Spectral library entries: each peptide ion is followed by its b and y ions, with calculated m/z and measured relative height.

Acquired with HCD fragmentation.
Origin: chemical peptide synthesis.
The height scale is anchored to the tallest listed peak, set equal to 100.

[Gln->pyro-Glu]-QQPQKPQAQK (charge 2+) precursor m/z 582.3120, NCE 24
147.113; 10 <y1> / 240.098; 7 <b2> / 275.171; 3 <y2> /
337.151; 1 <b3> / 346.208; 4 <y3> / 462.767; 100 <y8++> /
465.209; 5 <b4> / 474.267; 1 <y4> / 571.320; 47 <y5> /
593.304; 4 <b5> / 690.357; 1 <b6> / 699.415; 11 <y6> /
818.416; 3 <b7> / 827.473; 1 <y7> / 889.453; 3 <b8> /
924.526; 8 <y8> / 1017.511; 5 <b9>

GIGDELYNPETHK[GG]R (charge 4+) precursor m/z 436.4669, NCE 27
171.113; 7 <b2> / 175.119; 4 <y1> / 228.134; 1 <b3> /
294.491; 4 <y6+++> / 328.185; 3 <y4++> / 343.161; 3 <b4> /
392.707; 3 <y5++> / 417.257; 5 <y2> / 441.233; 100 <y6++> /
472.204; 9 <b5> / 498.254; 37 <y7++> / 554.316; 7 <y3> /
579.786; 27 <y8++> / 585.288; 10 <b6> / 636.328; 10 <y9++> /
655.363; 17 <y4> / 700.849; 5 <y10++> / 748.351; 1 <b7> /
784.406; 7 <y5> / 881.459; 15 <y6> / 995.502; 1 <y7>

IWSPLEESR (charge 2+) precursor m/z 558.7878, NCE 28
262.151; 3 <y2> / 300.171; 34 <b2> / 365.690; 14 <y6++> /
387.203; 10 <b3> / 391.194; 2 <y3> / 409.206; 11 <y7++> /
502.246; 3 <y8++> / 520.236; 5 <y4> / 633.320; 4 <y5> /
730.373; 43 <y6> / 817.405; 100 <y7> / 1003.484; 12 <y8>

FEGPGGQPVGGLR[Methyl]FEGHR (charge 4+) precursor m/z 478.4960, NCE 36
175.119; 25 <y1> / 277.118; 6 <b2> / 312.178; 2 <y2> /
334.140; 7 <b3> / 369.199; 11 <y3> / 413.563; 4 <y11+++> /
464.759; 1 <y7++> / 488.214; 11 <b5> / 493.270; 7 <y8++> /
494.264; 1 <y14+++> / 498.242; 1 <y4> / 521.781; 100 <y9++> /
545.235; 7 <b6> / 571.315; 44 <y10++> / 619.841; 89 <y11++> /
645.310; 8 <y5> / 712.381; 1 <y13++> / 740.892; 9 <y14++>

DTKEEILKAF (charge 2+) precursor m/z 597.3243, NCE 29
166.086; 37 <y1> / 217.082; 13 <b2> / 237.123; 64 <y2> /
345.177; 8 <b3> / 365.218; 56 <y3> / 474.219; 21 <b4> /
478.302; 24 <y4> / 479.266; 7 <b8++> / 489.287; 62 <y8++> /
514.785; 94 <b9++> / 539.811; 100 <y9++> / 591.386; 14 <y5> /
603.262; 28 <b5> / 716.346; 56 <b6> / 720.429; 26 <y6> /
829.430; 88 <b7> / 849.472; 55 <y7> / 957.525; 37 <b8> /
977.567; 18 <y8> / 1028.562; 7 <b9>

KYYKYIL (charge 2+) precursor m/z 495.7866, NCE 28
132.102; 69 <y1> / 245.186; 49 <y2> / 292.166; 62 <b2> /
373.697; 15 <b5++> / 430.239; 100 <b6++> / 455.229; 74 <b3> /
536.344; 36 <y4> / 583.324; 49 <b4> / 699.408; 85 <y5> /
746.387; 77 <b5> / 859.471; 54 <b6> / 862.471; 100 <y6>

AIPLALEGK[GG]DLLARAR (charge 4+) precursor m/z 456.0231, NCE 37
175.119; 11 <y1> / 185.128; 29 <b2> / 246.156; 5 <y2> /
282.181; 27 <b3> / 293.693; 3 <y5++> / 350.235; 30 <y6++> /
352.881; 4 <y8+++> / 395.265; 6 <b4> / 402.257; 1 <y3> /
407.748; 32 <y7++> / 473.294; 3 <y4> / 528.817; 13 <y8++> /
557.328; 44 <y9++> / 586.378; 3 <y5> / 621.849; 36 <y10++> /
678.391; 36 <y11++> / 699.462; 12 <y6> / 713.910; 100 <y12++> /
770.452; 48 <y13++> / 814.489; 3 <y7> / 1113.649; 1 <y9>

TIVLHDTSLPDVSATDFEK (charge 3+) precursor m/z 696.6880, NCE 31
147.113; 17 <y1> / 215.139; 20 <b2> / 276.155; 7 <y2> /
314.207; 10 <b3> / 399.187; 9 <y7++> / 423.224; 23 <y3> /
427.292; 3 <b4> / 538.251; 14 <y4> / 554.761; 61 <y10++> /
564.350; 13 <b5> / 639.298; 28 <y5> / 679.377; 20 <b6> /
710.336; 29 <y6> / 780.425; 19 <b7> / 797.368; 100 <y7> /
867.457; 40 <b8> / 896.436; 40 <y8> / 937.463; 8 <y17++> /
980.541; 22 <b9> / 1011.463; 36 <y9> / 1108.516; 44 <y10> /
1192.621; 16 <b11> / 1308.632; 2 <y12>

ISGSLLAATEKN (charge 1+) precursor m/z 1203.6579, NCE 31
258.145; 19 <b3> / 261.156; 34 <y2> / 345.177; 64 <b4> /
458.261; 100 <b5> / 491.246; 66 <y4> / 562.283; 84 <y5> /
571.345; 28 <b6> / 633.320; 86 <y6> / 642.382; 44 <b7> /
713.419; 28 <b8> / 746.404; 51 <y7> / 943.509; 25 <b10> /
1003.542; 21 <y10> / 1071.604; 20 <b11> / 1090.574; 14 <y11>

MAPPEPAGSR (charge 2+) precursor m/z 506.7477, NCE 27
203.085; 2 <b2> / 357.182; 4 <y7++> / 405.709; 100 <y8++> /
487.262; 3 <y5> / 713.358; 6 <y7> / 810.410; 4 <y8>

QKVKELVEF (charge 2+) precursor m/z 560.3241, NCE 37
166.086; 100 <y1> / 257.161; 4 <b2> / 295.129; 6 <y2> /
356.229; 13 <b3> / 477.785; 3 <b8++> / 613.367; 3 <b5> /
726.451; 5 <b6> / 764.419; 4 <y6> / 825.519; 4 <b7> /
863.487; 5 <y7> / 954.562; 3 <b8> / 991.582; 1 <y8>

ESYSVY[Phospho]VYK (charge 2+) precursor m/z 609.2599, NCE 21
147.113; 12 <y1> / 217.082; 12 <b2> / 310.176; 16 <y2> /
380.145; 5 <b3> / 409.245; 13 <y3> / 419.691; 19 <y6++> /
467.177; 3 <b4> / 501.223; 52 <y7++> / 544.739; 6 <y8++> /
566.246; 1 <b5> / 652.274; 100 <y4> / 751.343; 39 <y5> /
809.275; 1 <b6> / 838.375; 86 <y6> / 1001.438; 20 <y7> /
1071.407; 1 <b8> / 1088.470; 2 <y8>

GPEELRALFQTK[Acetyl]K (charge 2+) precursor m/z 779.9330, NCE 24
147.113; 46 <y1> / 317.218; 69 <y2> / 413.167; 12 <b4> /
418.266; 52 <y3> / 546.325; 40 <y4> / 571.304; 12 <b10++> /
573.853; 51 <y9++> / 638.375; 38 <y10++> / 693.393; 51 <y5> /
706.880; 72 <b12++> / 751.422; 14 <y12++> / 866.473; 54 <b8> /
1013.541; 64 <b9> / 1141.600; 81 <b10> / 1242.648; 58 <b11> /
1412.753; 100 <b12>